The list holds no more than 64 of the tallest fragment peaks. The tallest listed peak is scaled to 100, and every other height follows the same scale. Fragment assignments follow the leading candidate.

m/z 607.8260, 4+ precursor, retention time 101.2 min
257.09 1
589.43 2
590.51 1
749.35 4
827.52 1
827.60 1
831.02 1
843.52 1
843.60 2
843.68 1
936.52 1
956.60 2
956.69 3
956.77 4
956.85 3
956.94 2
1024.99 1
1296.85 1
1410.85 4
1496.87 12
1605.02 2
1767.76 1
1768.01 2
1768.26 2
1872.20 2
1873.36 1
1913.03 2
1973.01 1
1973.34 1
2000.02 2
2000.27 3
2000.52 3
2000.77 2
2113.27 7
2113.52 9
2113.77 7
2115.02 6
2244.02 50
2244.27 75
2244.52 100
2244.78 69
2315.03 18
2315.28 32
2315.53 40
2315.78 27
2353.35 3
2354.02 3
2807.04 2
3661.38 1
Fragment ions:
2244.52 → y18
2315.53 → y19
2113.52 → y17
1410.85 → y11
2000.27 → y16
1872.20 → y15
1873.36 → y15 isotope
1296.85 → y10
Interpretation: IAMLKFNISNIRNFYENNVK
Confidence: 90%
Not ruled out: none close
Modifications: none
Chemical formula: C110H174N30O30S
Monoisotopic mass: 2427.2733 Da
Share of listed intensity explained: 31%
Cleavages seen: 7 of 19
Protein: Phenylalanine--tRNA ligase alpha subunit (pheS, Q6MT17)
Location: 321-340
Observed mass: 2427.275 Da
Residues the ladder does not order: F6-S9, I11-K20

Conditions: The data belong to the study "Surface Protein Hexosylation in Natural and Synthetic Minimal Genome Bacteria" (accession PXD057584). The study's record names Mycoplasmoides genitalium G37 and Mycoplasma mycoides subsp. capri str. GM12. Recorded for this sample: strain: JCVI-Syn3A; material: membrane-enriched cell fraction; genotype: synthetic minimal genome; medium: SP4 medium with 3 mg/mL maltose; time: stationary phase; extract: trypsin/Lys-C digest, C18 cleanup. Proteolysis was carried out with trypsin. Recorded on LTQ Orbitrap Velos Pro. Expect fragment mass errors of up to 0.5 m/z.